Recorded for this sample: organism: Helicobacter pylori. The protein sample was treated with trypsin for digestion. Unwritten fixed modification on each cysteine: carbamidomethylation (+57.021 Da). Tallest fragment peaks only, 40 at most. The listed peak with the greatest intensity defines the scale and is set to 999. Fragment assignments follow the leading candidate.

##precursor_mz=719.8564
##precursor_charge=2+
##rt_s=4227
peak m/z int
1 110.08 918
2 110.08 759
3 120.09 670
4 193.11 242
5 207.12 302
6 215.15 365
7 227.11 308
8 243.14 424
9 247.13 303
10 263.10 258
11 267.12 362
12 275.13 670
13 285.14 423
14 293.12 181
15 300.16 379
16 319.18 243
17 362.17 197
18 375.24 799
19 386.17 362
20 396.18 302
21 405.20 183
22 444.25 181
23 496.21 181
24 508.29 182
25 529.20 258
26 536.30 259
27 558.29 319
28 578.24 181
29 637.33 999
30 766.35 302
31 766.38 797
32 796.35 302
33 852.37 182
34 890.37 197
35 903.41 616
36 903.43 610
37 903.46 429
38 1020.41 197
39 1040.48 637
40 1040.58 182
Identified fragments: y5 = 637.33 | y6 +E = 766.38 | y7 +H = 903.43 | y8 +H = 1040.48 | b2 +IE = 243.14
Ranked matches: {"IEGVHHEFDSLR": "strong, 90%"}
Elemental formula: C63H95N19O20; Theoretical neutral mass: 1437.7001 Da; Error: -1.3 ppm; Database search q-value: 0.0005; From protein: DNA-directed RNA polymerase subunit alpha (rpoA, P56001); Order not fixed by the main ion series: I1-E2, G3-V4, F8-R12